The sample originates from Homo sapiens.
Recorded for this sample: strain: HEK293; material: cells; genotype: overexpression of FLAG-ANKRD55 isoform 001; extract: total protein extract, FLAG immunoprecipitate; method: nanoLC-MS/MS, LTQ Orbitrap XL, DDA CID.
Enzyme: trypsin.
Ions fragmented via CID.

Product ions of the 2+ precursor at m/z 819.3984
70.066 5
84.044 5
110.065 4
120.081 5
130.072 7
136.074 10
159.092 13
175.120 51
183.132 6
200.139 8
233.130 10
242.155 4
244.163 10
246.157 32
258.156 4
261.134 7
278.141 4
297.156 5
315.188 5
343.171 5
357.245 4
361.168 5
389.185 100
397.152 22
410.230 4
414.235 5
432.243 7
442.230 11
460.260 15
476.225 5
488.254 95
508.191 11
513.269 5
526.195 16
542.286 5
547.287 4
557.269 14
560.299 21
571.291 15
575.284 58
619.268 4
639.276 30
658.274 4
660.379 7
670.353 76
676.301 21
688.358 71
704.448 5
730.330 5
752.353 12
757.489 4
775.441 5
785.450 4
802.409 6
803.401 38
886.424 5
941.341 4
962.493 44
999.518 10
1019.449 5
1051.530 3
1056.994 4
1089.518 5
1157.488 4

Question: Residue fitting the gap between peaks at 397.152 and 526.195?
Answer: A gap of 129.043 fits glutamate (E), residue mass 129.043.

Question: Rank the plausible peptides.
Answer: VAAAESM(ox)PLLLEC(triox)AR - 0.90

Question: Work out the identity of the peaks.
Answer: y1 = 175.12, y2 = 246.16, y3 = 397.15, y4 = 526.20, y5 = 639.28, y6 = 752.35, y8 = 962.49, b5 = 442.23, b7 = 676.30, b9 = 886.42, b10 = 999.52, y4-H2O = 508.19, b7-H2O = 658.27, a5 = 414.24, imm. P = 70.07, imm. E-H2O = 84.04

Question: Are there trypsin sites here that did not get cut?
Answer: Missed sites: 0.

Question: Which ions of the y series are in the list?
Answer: y1, y2, y3, y4, y5, y6 and y8.